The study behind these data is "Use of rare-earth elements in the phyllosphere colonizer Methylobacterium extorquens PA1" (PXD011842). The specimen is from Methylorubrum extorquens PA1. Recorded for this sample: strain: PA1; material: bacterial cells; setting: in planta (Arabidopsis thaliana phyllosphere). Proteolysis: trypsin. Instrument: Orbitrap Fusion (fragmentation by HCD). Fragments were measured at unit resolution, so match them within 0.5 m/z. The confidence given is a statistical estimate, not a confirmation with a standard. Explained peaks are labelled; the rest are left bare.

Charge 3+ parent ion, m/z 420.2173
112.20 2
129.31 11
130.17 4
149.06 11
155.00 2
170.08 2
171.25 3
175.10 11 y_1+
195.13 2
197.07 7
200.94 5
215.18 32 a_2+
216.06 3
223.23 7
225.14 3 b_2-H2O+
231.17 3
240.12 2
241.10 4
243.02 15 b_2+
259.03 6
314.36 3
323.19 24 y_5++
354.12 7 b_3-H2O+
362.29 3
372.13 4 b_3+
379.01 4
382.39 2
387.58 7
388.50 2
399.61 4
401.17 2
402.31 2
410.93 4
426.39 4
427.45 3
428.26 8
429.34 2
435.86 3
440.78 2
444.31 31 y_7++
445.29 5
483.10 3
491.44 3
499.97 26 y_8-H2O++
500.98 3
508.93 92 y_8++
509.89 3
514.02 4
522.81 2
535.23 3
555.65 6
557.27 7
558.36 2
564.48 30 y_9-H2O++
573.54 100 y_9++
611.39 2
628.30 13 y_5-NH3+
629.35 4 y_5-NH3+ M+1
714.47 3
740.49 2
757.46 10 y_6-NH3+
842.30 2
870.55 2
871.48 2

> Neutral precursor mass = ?
Evaluating 3 × (m/z − 1.00728) gives 1257.630 Da.

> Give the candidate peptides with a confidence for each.
IEELEAENRR
Assignment confidence: 99%

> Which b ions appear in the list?
b2 and b3.

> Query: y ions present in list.
y1, y5, y7, y8 and y9.

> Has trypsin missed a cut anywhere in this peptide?
Uncut after R9; total 1.